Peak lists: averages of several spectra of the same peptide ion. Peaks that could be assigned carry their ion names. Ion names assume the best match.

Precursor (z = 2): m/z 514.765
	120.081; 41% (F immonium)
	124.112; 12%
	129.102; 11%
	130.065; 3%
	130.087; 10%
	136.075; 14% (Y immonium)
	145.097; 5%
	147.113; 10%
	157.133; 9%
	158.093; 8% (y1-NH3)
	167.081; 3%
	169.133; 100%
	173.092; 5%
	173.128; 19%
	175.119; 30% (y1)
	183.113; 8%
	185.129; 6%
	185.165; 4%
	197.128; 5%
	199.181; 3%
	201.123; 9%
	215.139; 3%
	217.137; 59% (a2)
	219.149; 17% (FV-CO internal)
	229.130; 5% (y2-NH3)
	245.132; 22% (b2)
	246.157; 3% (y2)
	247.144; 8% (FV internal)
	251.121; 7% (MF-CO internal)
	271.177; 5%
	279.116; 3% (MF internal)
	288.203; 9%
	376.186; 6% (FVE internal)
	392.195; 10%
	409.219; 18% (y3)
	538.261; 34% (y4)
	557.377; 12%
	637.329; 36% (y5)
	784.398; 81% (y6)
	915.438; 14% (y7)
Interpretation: LMFVEYAR
Posterior probability: 99%
Modified residues: none; Formula: C48H73N11O12S; Calculated mass: 1027.5161 Da; Bonds covered: 7 of 7; Residues the ladder does not order: none

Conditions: Organism of origin: Escherichia coli. The peptide ions were fragmented by HCD.